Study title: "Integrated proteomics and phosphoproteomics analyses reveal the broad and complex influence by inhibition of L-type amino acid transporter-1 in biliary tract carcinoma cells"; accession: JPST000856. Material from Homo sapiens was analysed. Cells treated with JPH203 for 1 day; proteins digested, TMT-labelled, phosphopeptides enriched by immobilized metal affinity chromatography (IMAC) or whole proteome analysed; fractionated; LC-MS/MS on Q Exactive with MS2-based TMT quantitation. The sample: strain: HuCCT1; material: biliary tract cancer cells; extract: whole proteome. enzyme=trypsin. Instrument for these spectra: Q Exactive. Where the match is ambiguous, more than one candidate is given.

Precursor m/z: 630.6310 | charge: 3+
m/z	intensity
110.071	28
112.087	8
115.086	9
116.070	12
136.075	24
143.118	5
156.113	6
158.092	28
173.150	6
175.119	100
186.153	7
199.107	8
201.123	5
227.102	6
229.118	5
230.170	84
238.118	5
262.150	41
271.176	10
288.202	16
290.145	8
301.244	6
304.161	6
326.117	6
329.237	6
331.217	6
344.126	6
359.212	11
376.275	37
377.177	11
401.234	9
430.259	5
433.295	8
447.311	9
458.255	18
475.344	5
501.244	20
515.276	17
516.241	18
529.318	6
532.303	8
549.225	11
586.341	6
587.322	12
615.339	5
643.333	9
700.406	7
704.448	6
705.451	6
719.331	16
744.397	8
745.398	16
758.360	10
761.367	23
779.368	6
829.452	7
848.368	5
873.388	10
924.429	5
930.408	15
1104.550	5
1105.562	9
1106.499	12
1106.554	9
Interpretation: [TMT6plex]-GGGGGQDNGLEGLGN[Deamidated]DSR 35%
Observed mass: 1888.871 Da
Fragment matches:
175.119  y1
262.150  y2
377.177  y3
549.225  y5
719.331  y7
848.368  y8
401.234  b3
458.255  b4
515.276  b5
643.333  b6
758.360  b7
158.092  y1-NH3
430.259  a4
615.339  a6
112.087  R-NH3 immonium
230.170  whole tag